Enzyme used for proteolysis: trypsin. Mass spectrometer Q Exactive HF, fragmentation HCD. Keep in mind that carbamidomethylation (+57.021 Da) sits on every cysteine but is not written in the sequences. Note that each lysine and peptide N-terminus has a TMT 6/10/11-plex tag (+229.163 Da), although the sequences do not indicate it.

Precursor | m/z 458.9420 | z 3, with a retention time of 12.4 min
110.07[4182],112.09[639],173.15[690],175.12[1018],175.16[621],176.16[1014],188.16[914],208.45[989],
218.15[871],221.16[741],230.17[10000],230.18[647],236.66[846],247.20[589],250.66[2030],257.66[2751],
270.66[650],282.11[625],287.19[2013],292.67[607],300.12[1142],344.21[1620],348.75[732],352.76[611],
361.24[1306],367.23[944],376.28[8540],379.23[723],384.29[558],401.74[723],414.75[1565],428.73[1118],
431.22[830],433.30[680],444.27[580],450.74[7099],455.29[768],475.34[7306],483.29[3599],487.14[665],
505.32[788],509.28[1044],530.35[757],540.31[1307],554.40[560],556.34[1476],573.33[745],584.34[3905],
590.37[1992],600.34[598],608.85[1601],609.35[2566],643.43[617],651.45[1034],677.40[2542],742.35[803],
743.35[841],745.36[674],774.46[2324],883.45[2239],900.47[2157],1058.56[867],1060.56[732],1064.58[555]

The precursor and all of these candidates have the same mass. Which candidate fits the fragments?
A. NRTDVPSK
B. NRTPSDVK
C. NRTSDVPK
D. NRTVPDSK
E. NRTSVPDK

Answer: B
Looking at matched b and y ions, we get 4 for A, 9 for B, 4 for C, 4 for D and 4 for E.

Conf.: secure
Matched peaks:
ion	m/z
imm R-NH3	112.09
tag ion	230.17
b2++	250.66
internal-PSD-H2O	282.11
b3-NH3++	292.67
internal-PSD	300.12
b1	344.21
y1	376.28
b6++	450.74
y2	475.34
b2-NH3	483.29
b3-NH3	584.34
y3	590.37
y4	677.40
y5	774.46
b6-NH3	883.45
b6	900.47